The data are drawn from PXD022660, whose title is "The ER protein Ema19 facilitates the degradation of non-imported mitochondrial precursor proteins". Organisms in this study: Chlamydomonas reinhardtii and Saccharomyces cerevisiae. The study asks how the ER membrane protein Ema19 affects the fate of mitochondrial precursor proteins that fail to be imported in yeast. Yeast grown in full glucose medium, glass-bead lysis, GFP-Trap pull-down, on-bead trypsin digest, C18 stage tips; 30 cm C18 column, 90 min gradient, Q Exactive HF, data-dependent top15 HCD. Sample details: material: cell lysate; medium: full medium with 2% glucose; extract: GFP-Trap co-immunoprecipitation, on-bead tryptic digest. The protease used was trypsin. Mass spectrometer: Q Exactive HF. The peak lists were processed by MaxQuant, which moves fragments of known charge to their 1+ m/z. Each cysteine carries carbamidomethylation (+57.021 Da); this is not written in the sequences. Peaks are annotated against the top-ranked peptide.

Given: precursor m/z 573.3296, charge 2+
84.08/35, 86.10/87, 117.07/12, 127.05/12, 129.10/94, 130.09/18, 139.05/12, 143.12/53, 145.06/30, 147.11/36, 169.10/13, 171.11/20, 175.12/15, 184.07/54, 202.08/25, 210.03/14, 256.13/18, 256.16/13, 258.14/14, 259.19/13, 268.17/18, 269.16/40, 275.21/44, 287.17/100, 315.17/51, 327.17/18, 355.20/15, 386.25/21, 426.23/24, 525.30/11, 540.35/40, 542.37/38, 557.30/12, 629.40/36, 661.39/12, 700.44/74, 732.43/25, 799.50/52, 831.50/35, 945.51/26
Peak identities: y1+ at 175.12, y5+ at 661.39, y6+ at 732.43, b2+ at 256.16, a1+ at 129.10, imm. L/I at 86.10
Proposed peptide: [Carbamyl]-LVASARSSRR
ID confidence: 25%
Runners-up: n/a
Precursor neutral mass: 1144.645 Da